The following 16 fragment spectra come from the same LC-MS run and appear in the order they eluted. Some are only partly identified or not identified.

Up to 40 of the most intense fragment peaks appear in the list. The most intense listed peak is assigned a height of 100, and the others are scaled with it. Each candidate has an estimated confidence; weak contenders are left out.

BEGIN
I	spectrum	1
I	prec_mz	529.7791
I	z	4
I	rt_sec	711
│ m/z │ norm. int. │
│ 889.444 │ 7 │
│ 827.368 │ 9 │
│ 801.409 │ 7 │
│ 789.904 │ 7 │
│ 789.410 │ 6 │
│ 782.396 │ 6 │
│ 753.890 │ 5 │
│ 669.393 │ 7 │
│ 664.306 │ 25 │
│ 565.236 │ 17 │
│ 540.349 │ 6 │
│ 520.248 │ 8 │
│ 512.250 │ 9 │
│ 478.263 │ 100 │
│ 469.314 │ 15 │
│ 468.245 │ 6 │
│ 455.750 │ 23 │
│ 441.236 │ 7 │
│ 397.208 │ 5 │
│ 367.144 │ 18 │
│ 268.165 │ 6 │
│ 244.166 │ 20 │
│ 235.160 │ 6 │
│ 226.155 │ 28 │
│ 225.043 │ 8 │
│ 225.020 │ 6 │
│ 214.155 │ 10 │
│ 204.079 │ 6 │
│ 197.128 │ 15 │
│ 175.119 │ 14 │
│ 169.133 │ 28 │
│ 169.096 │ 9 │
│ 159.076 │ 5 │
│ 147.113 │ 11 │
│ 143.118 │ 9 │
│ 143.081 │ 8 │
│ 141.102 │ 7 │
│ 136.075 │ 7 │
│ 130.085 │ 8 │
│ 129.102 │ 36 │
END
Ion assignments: 147.11 = y1 +K; 244.17 = y2 +P; 469.31 = y4 +PK; 235.16 = y4(2+); 540.35 = y5 +A; 669.39 = y6 +E; 753.89 = y13(2+); 789.41 = y14(2+) +A; 889.44 = y16(2+) +AE; 143.08 = b2 +AA; 129.10 = y1-H2O; 130.09 = y1-NH3; 226.16 = y2-H2O
Peptide: AAPVAEAPKPAE(+57.02)EEEAPKPK
Confidence: 0.10
Close rivals: AAPVAEAPKPAEE(+57.02)EEAPKPK (confidence 0.10); AAPVAEAPKPAEEE(+57.02)EAPKPK (confidence 0.10)
Localization is not certain.
Measured neutral mass: 2115.087 Da

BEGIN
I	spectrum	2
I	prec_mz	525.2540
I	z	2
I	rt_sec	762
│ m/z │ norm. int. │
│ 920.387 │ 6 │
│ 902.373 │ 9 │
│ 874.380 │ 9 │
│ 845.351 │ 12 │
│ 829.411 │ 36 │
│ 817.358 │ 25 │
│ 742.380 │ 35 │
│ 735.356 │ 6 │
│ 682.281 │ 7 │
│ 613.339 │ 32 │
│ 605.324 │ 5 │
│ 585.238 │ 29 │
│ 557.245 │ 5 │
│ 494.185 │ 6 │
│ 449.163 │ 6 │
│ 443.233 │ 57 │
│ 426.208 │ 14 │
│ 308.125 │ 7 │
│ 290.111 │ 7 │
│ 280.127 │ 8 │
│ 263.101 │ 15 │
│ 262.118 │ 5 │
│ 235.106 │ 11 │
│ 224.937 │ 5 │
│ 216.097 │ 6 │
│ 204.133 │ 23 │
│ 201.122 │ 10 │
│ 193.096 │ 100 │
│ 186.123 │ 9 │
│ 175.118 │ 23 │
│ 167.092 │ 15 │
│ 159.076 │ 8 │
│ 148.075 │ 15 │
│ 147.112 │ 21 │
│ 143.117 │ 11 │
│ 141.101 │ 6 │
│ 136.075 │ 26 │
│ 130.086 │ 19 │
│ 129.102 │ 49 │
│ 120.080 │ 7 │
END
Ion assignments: 175.12 = y1 +R; 443.23 = y4 +PGN; 613.34 = y6 +GI; 742.38 = y7 +E; 829.41 = y8 +S; 308.13 = b2 +(+57.02)-YS; 494.19 = b4 +EG; 426.21 = y4-NH3; 290.11 = b2-H2O; 193.10 = a1; 280.13 = a2; 136.08 = immonium Y
Peptide: (+57.02)-YSEGIPGNR
Confidence: 0.90
Mods: carbamidomethylation on the N-terminus; Bonds covered: 6 of 8; Measured neutral mass: 1048.493 Da; Residues the ladder does not order: P6-N8

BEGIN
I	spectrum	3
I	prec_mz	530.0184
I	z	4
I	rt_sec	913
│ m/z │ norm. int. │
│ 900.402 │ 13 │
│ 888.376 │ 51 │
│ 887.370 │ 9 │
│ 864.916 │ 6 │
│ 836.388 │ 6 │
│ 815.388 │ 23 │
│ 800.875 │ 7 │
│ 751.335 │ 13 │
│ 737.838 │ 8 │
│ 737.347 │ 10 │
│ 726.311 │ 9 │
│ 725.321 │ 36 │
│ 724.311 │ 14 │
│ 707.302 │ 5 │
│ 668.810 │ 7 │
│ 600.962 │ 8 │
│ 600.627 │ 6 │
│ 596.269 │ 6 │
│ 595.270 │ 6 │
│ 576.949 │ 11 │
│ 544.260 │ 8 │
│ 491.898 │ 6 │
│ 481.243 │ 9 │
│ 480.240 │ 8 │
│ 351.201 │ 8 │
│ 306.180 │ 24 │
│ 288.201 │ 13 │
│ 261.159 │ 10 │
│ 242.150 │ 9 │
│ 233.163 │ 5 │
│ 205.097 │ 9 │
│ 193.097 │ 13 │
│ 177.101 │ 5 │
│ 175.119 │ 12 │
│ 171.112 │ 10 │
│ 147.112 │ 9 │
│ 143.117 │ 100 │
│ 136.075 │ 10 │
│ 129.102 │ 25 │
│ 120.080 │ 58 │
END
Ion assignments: 147.11 = y1 +K; 668.81 = y10(2+); 737.35 = y11(2+) +H; 491.90 = y11(3+); 815.39 = y13(2+) +GV; 864.92 = y14(2+) +V; 576.95 = y14(3+); 600.63 = y15(3+) +A; 205.10 = b2 +FG; 129.10 = y1-H2O; 177.10 = a2; 242.15 = GLA internal; 120.08 = immonium F; 600.96 = y15(3+) 13C
Peptide: FGLAVGVHNEEGRD(+57.02)EFRK
Confidence: 0.10
Close rivals: FGLAVGVHNE(+57.02)EGRDEFRK (confidence 0.10); FGLAVGVHNEE(+57.02)GRDEFRK (confidence 0.10); FGLAVGVHNEEGRDE(+57.02)FRK (confidence 0.10)
Localization is not certain.
Measured neutral mass: 2116.044 Da

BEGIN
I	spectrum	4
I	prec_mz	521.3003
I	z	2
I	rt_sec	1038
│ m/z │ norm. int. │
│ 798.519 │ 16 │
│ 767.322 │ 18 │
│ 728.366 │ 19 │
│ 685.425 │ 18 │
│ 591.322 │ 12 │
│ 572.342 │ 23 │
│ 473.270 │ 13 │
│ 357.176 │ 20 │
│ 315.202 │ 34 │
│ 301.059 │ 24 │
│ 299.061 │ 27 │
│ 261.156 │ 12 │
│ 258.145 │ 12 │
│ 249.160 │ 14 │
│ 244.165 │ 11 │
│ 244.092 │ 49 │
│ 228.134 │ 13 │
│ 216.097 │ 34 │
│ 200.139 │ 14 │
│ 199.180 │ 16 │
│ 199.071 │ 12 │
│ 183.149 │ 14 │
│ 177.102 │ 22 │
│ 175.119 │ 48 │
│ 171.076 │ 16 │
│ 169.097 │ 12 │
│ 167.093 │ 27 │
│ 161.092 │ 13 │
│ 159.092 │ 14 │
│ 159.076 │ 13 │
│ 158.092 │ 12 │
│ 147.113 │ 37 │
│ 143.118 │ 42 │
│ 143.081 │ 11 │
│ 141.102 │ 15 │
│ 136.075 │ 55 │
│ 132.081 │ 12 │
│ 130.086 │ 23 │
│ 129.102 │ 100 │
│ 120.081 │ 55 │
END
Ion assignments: 147.11 = y1 +K; 315.20 = y3 +PA; 473.27 = y5 +GT; 572.34 = y6 +V; 685.43 = y7 +L; 244.09 = b2 +(+57.02)-GE; 357.18 = b3 +L; 129.10 = y1-H2O; 130.09 = y1-NH3; 200.14 = y2-H2O; 228.13 = y5-H2O(2+); 216.10 = a2; 258.15 = VGT internal
Peptide: (+57.02)-GELLVGTPAK
Confidence: 0.50
Close rivals: GE(+57.02)LLVGTPAK (confidence 0.20)
Localization is not certain.
Measured neutral mass: 1040.586 Da

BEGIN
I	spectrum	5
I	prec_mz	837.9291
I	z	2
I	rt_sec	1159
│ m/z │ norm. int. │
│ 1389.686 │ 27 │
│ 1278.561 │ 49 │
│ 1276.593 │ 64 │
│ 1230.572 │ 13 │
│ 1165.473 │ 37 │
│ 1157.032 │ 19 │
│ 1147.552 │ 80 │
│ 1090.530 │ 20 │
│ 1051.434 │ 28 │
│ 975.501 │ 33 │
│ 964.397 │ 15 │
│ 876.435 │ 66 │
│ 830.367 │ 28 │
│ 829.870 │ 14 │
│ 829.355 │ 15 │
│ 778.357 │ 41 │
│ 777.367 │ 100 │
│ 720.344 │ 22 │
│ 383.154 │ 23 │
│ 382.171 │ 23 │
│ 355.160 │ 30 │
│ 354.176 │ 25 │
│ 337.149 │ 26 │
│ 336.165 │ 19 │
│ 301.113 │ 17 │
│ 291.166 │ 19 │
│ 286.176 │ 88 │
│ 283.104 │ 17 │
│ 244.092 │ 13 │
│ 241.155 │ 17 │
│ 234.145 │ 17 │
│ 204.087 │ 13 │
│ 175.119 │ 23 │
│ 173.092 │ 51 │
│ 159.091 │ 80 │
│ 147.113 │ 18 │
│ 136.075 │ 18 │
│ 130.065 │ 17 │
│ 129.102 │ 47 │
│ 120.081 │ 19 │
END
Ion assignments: 175.12 = y1 +R; 720.34 = y6; 777.37 = y7 +G; 876.44 = y8 +V; 975.50 = y9 +V; 1090.53 = y10 +D; 1147.55 = y11 +G; 1276.59 = y12 +E; 1389.69 = y13 +I; 173.09 = b2 +TA; 286.18 = b3 +I
Peptide: TAIIEGDVVGGTC(+71.04)VNR
Confidence: 0.70
Measured neutral mass: 1673.844 Da

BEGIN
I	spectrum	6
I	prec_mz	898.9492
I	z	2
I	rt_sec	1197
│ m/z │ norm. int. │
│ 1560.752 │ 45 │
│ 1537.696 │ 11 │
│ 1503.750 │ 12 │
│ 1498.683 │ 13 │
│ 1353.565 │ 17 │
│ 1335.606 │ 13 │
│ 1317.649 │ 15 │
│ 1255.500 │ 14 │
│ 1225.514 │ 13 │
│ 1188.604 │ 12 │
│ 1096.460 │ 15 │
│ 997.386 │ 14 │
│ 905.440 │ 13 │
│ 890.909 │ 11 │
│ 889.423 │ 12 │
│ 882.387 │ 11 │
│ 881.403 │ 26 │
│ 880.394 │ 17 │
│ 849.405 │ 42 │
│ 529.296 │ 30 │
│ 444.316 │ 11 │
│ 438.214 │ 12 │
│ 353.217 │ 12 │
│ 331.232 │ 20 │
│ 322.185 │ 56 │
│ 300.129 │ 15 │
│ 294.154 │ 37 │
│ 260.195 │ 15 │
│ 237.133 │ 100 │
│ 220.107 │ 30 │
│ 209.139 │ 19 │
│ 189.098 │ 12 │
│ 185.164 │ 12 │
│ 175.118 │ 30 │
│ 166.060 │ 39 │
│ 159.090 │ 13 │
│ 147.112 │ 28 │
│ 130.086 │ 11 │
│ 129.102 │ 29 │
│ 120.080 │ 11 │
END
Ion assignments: 147.11 = y1 +K; 260.20 = y2 +I; 331.23 = y3 +A; 444.32 = y4 +I; 1188.60 = y10; 1317.65 = y11 +E; 1560.75 = y13 +GW; 849.41 = y14(2+) +H; 237.13 = b2 +VH; 294.15 = b3 +G; 997.39 = b8; 1096.46 = b9 +V; 1225.51 = b10 +E; 1353.57 = b11 +Q; 1537.70 = b13 +IA; 129.10 = y1-H2O; 130.09 = y1-NH3; 209.14 = a2; 159.09 = immonium W
Peptide: VHGWETD(+57.02)DVEQIAIK
Confidence: 0.35
Close rivals: VHGWETDD(+57.02)VEQIAIK (confidence 0.35)
Localization is not certain.
Measured neutral mass: 1795.884 Da

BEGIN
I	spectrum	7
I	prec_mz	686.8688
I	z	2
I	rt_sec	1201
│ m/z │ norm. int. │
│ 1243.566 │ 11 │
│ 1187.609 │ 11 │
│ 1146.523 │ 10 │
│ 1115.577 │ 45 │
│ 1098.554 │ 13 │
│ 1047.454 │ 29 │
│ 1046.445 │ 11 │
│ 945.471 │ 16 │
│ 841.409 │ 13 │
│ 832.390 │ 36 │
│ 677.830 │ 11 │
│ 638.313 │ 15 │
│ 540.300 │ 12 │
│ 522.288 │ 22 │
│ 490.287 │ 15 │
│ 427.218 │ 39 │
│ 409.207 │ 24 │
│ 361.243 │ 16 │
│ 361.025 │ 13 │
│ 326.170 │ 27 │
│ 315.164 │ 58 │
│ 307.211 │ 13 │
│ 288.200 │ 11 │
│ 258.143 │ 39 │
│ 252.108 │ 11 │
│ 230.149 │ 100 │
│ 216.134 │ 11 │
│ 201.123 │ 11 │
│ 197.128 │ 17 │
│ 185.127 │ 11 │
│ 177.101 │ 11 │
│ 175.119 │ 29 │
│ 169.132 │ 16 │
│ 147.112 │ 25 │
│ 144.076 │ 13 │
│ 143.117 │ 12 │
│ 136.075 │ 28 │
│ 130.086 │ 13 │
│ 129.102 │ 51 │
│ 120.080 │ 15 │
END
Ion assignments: 147.11 = y1 +K; 638.31 = y5; 832.39 = y7 +GH; 945.47 = y8 +I; 1115.58 = y10 +GL; 258.14 = b2 +(+57.02)-SI; 315.16 = b3 +G; 1098.55 = b10; 129.10 = y1-H2O; 130.09 = y1-NH3; 230.15 = a2; 120.08 = immonium F
Peptide: (+57.02)-SIGLIGHTFDQK
Confidence: 0.25
Measured neutral mass: 1371.723 Da

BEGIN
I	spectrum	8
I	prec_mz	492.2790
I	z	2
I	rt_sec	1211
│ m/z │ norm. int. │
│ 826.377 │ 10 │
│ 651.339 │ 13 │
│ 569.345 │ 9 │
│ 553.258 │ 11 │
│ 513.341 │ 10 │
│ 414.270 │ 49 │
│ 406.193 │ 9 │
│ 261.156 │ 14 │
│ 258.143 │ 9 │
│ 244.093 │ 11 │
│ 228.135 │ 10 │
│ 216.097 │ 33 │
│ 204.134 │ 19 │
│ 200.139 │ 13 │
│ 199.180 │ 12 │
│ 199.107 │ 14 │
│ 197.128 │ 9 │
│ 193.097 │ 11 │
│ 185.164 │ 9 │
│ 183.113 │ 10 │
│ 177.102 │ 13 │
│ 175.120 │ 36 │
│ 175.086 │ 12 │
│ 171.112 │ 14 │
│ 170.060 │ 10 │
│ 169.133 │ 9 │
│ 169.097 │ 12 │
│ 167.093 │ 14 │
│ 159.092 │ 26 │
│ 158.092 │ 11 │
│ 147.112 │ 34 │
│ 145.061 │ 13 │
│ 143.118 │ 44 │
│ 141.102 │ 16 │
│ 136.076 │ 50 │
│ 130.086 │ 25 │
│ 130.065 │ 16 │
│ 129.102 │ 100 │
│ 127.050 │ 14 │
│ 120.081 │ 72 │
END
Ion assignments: 147.11 = y1 +K; 414.27 = y4 +PGI; 513.34 = y5 +V; 244.09 = b2 +D(+57.02)A; 129.10 = y1-H2O; 130.09 = y1-NH3; 553.26 = b5-NH3; 145.06 = a1; 216.10 = a2
Peptide: D(+57.02)ANIVPGIK
Confidence: 0.35
Close rivals: (+57.02)-DANIVPGIK (confidence 0.35)
Localization is not certain.
Measured neutral mass: 982.543 Da

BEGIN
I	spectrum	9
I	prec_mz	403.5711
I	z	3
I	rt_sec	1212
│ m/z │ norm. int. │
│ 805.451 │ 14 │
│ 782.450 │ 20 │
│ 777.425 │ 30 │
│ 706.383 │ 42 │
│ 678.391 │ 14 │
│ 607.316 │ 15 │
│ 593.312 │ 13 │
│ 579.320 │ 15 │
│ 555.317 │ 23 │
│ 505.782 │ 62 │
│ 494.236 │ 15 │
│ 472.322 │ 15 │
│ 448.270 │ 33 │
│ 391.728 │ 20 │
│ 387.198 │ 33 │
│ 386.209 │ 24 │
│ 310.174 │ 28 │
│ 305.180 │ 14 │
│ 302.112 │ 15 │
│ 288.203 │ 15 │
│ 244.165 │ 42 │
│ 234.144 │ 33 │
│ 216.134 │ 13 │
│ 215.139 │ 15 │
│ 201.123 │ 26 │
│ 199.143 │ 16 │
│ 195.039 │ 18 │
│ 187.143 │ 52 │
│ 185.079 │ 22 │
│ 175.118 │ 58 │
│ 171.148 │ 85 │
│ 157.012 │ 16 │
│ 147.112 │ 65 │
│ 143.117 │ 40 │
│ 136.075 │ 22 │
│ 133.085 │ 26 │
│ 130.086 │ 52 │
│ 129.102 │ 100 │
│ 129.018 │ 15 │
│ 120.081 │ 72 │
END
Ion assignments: 147.11 = y1 +K; 234.14 = y2 +S; 305.18 = y3 +A; 782.45 = y7; 391.73 = y7(2+); 448.27 = y8(2+) +L; 505.78 = y9(2+) +D; 555.32 = y10(2+) +V; 199.14 = b2 +VV; 805.45 = b7; 129.10 = y1-H2O; 130.09 = y1-NH3; 216.13 = y2-H2O; 171.15 = a2; 494.24 = DLAH(+57.02) internal
Peptide: VVDLAH(+57.02)LVASK
Confidence: 0.70
Measured neutral mass: 1207.691 Da

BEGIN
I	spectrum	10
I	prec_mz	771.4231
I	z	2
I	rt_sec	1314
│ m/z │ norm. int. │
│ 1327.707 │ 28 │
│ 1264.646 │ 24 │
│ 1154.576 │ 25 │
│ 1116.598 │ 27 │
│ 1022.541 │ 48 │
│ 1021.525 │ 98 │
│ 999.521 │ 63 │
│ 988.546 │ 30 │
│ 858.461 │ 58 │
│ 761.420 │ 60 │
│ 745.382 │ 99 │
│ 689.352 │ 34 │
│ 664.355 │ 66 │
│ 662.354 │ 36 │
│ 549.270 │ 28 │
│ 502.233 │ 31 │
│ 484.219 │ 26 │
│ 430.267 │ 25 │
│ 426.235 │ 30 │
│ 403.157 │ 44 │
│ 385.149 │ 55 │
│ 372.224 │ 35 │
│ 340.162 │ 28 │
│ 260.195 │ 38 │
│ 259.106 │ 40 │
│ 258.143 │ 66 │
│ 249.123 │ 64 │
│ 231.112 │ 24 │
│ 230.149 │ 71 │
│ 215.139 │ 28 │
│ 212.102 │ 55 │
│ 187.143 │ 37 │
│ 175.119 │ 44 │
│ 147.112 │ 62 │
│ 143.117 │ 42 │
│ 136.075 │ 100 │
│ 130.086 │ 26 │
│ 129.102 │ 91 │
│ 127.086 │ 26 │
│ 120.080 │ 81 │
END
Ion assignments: 147.11 = y1 +K; 260.20 = y2 +I; 549.27 = y4 +C(+71.04)D; 662.35 = y5 +L; 761.42 = y6 +V; 988.55 = y8 +NI; 1116.60 = y9 +Q; 1327.71 = y11 +PN; 664.36 = y11(2+); 215.14 = b2 +IT; 426.24 = b4 +PN; 129.10 = y1-H2O; 130.09 = y1-NH3; 1264.65 = b11-H2O; 187.14 = a2; 340.16 = PNQ internal; 502.23 = VLC(+71.04)D internal
Peptide: ITPNQNIVLC(+71.04)DIK
Confidence: 0.75
Measured neutral mass: 1540.832 Da

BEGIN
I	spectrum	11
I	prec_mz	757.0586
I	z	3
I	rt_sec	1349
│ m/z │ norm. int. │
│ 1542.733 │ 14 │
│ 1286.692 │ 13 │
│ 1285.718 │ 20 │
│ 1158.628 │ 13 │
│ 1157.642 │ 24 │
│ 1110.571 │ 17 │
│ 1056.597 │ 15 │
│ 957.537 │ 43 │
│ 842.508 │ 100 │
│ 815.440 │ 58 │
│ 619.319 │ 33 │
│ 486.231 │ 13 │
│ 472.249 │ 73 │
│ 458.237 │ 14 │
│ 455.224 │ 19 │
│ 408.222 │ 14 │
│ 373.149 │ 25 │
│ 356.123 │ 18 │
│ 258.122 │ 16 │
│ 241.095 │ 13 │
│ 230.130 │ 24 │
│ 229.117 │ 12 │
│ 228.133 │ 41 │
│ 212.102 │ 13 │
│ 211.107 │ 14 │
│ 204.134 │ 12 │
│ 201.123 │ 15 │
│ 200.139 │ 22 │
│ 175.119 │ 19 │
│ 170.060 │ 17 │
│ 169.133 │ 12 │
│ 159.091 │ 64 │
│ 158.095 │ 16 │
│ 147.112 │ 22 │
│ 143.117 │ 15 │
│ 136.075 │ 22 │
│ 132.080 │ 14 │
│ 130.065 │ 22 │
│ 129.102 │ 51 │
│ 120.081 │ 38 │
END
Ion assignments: 147.11 = y1 +K; 472.25 = y4 +PNN; 619.32 = y5 +F; 815.44 = y7 +PV; 408.22 = y7(2+); 1542.73 = y14; 258.12 = b2 +WA; 373.15 = b3 +D; 486.23 = b4 +I; 129.10 = y1-H2O; 455.22 = y4-NH3; 230.13 = a2; 458.24 = a4; 201.12 = DI-CO internal; 212.10 = PN internal; 229.12 = DI internal; 120.08 = immonium F; 159.09 = immonium W
Peptide: WADIIKPGSVNTD(+57.02)PVFPNNK
Confidence: 0.35
Measured neutral mass: 2268.154 Da

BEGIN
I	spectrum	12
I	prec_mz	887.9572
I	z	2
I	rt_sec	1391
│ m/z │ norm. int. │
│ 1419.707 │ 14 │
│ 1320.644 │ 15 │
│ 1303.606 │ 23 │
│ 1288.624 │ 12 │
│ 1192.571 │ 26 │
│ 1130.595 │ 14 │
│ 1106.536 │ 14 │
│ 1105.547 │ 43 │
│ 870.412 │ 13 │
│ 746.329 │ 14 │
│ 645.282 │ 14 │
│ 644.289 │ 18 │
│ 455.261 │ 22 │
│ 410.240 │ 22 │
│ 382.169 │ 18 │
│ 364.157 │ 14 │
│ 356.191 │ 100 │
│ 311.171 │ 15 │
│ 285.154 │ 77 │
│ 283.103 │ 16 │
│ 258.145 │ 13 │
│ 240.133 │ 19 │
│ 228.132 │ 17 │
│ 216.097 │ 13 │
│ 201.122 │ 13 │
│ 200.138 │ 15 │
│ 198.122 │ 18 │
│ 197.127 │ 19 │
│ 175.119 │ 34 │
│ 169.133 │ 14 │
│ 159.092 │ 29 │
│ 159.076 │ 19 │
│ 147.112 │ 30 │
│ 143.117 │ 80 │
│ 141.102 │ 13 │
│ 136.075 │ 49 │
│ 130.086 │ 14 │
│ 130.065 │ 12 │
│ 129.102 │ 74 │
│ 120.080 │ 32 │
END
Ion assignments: 147.11 = y1 +K; 1105.55 = y10; 1192.57 = y11 +S; 1320.64 = y12 +Q; 1419.71 = y13 +V; 285.15 = b2 +(+57.02)-LN; 356.19 = b3 +A; 455.26 = b4 +V; 129.10 = y1-H2O; 130.09 = y1-NH3; 200.14 = y2-H2O; 201.12 = y2-NH3; 1303.61 = y12-NH3; 143.12 = a1; 216.10 = QS internal; 228.13 = VQ internal; 120.08 = immonium F
Peptide: (+57.02)-LNAVQSPFQDAESIAK
Confidence: 0.35
Measured neutral mass: 1773.900 Da

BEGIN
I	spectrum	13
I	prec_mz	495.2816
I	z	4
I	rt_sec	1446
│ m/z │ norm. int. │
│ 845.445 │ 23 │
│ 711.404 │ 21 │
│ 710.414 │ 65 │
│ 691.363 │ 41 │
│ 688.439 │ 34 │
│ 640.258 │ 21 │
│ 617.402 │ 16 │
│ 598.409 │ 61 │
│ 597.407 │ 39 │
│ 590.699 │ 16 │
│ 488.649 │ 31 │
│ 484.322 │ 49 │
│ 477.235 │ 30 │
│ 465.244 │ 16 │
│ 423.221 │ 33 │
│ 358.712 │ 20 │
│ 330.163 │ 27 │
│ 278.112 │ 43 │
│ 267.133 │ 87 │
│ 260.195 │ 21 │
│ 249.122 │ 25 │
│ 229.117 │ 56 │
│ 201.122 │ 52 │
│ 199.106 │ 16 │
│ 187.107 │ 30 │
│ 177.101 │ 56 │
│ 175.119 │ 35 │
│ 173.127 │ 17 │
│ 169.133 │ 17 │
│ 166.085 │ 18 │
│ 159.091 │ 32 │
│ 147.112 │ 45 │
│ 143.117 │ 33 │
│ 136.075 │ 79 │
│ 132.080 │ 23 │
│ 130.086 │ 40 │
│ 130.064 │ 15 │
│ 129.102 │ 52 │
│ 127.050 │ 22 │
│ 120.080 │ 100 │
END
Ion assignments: 175.12 = y1 +R; 484.32 = y4 +PVI; 710.41 = y6 +PE; 691.36 = b5; 845.45 = b7 +PG; 423.22 = b7(2+); 465.24 = PGPVN internal; 120.08 = immonium F
Peptide: (+57.02)-HHLFVPGPVNIPEPVIR
Confidence: 0.15
Close rivals: HH(+57.02)LFVPGPVNIPEPVIR (confidence 0.10); H(+57.02)HLFVPGPVNIPEPVIR (confidence 0.10)
Localization is not certain.
Measured neutral mass: 1977.097 Da

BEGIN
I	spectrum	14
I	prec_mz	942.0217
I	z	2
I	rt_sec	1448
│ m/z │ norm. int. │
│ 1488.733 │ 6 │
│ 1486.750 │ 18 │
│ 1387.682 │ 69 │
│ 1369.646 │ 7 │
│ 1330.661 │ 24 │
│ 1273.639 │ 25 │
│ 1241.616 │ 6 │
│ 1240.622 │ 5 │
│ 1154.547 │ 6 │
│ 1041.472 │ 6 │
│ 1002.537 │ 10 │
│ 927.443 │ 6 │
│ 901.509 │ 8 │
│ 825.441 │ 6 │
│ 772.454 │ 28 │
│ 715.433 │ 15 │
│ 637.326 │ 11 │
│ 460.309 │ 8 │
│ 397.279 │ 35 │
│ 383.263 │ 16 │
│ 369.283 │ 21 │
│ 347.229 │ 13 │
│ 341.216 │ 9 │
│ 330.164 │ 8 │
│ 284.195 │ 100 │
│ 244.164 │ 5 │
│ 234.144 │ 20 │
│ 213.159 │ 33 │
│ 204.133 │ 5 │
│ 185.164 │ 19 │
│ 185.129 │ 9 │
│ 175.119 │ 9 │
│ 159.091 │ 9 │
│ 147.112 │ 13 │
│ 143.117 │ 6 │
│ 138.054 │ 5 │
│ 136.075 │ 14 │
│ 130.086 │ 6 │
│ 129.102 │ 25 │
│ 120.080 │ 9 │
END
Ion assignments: 147.11 = y1 +K; 234.14 = y2 +S; 347.23 = y3 +I; 460.31 = y4 +I; 715.43 = y7 +PGT; 772.45 = y8 +G; 1002.54 = y10 +TE; 1273.64 = y12 +PC(+71.04); 637.33 = y12(2+); 1330.66 = y13 +G; 1387.68 = y14 +G; 1486.75 = y15 +V; 213.16 = b2 +IV; 284.20 = b3 +A; 397.28 = b4 +L; 129.10 = y1-H2O; 130.09 = y1-NH3; 185.16 = a2; 369.28 = a4; 185.13 = AL internal; 341.22 = ALVG internal; 383.26 = VALV internal
Peptide: IVALVGGPC(+71.04)TEGPGTIISK
Confidence: 0.75
Measured neutral mass: 1882.029 Da

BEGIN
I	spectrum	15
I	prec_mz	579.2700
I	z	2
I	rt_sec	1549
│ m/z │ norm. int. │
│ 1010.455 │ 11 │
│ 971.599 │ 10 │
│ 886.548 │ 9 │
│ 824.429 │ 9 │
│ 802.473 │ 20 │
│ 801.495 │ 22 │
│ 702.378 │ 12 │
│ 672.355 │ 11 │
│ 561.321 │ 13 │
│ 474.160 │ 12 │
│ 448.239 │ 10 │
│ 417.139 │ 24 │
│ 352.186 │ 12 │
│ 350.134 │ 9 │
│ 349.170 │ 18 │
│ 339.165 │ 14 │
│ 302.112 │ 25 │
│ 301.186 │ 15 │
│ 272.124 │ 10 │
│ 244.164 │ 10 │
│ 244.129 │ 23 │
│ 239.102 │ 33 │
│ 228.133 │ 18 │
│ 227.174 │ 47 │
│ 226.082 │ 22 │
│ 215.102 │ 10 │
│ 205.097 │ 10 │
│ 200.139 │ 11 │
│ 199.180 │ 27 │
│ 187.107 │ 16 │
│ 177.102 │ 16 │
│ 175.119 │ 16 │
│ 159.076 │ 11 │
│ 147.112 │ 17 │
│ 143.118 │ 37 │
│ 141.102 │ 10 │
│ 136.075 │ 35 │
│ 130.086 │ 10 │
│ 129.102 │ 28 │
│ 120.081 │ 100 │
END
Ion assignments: 147.11 = y1 +K; 1010.46 = y7; 205.10 = b2 +FG; 129.10 = y1-H2O; 130.09 = y1-NH3; 177.10 = a2; 120.08 = immonium F; 136.08 = immonium Y
Peptide: FGFYE(+57.02)YFK
Confidence: 0.35
Measured neutral mass: 1156.525 Da

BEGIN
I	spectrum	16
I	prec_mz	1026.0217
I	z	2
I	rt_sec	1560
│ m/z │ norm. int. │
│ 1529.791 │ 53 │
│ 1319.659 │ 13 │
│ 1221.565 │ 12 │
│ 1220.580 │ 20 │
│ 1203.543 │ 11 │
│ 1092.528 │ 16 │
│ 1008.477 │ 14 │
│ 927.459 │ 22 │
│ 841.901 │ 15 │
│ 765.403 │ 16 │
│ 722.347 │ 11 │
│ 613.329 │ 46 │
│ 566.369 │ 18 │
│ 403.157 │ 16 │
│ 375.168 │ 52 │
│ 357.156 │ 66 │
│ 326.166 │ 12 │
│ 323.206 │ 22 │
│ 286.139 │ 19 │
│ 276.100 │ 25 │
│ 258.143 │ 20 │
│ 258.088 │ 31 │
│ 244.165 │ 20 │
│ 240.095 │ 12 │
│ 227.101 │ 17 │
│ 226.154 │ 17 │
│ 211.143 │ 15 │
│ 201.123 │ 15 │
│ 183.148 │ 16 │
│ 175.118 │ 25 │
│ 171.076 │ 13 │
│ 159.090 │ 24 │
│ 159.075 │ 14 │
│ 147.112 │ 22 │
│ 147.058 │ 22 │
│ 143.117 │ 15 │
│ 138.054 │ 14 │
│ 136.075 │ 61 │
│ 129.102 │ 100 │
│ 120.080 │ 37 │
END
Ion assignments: 147.11 = y1 +K; 1092.53 = y9; 1220.58 = y10 +Q; 1319.66 = y11 +V; 1529.79 = y13 +PL; 765.40 = y13(2+); 276.10 = b2 +C(+71.04)T; 375.17 = b3 +V; 129.10 = y1-H2O; 201.12 = y2-NH3; 258.09 = b2-H2O; 357.16 = b3-H2O; 147.06 = a1; 183.15 = PL-CO internal; 211.14 = PL internal; 120.08 = immonium F
Peptide: C(+71.04)TVFPLVQNQQFEEVAK
Confidence: 0.40
Measured neutral mass: 2050.029 Da

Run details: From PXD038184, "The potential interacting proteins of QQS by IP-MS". Organism: Arabidopsis thaliana. The study looks for proteins that interact with QQS during Arabidopsis pollen development. Anther proteins from wild type and from plants overexpressing tagged QQS (35S:QQS-Flag or 35S:QQS-GFP) at flower stages 12-15 were immunoprecipitated with anti-Flag or GFP-Trap beads and analysed by mass spectrometry. Experimental condition: material: anthers; time: flower stage 12-15; extract: immunoprecipitate. Protein cleavage by trypsin. Spectra were acquired by HCD fragmentation; the instrument was LTQ.